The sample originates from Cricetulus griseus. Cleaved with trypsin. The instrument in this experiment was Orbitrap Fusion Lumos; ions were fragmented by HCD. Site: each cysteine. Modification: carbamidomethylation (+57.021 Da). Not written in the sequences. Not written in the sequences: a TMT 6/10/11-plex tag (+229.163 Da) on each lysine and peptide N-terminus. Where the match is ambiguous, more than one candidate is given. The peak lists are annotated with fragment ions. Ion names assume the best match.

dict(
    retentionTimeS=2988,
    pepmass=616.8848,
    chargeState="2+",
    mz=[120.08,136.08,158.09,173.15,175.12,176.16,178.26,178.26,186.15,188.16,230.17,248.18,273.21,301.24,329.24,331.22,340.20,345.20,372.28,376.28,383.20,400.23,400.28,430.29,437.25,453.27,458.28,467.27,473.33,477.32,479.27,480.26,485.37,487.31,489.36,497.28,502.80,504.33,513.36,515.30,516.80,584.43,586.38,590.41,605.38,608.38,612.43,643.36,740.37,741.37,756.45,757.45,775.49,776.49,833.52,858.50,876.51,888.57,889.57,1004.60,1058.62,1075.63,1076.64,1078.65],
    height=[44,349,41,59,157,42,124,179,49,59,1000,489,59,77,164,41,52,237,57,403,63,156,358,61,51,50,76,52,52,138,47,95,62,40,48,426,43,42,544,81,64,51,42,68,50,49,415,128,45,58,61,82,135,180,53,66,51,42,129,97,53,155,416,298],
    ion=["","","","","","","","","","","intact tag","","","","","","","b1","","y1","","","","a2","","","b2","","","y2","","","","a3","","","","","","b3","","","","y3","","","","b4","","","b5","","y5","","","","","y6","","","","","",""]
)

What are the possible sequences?
DLGQLTK [99%]
Apparently also in the isolation window: VALVYGQM[Oxidation]NEPPGAR [z=3] - y1 = 175.12, y4 = 400.23, b2 = 400.28, y5 = 497.28, b3 = 513.36, b4 = 612.43, y7 = 740.37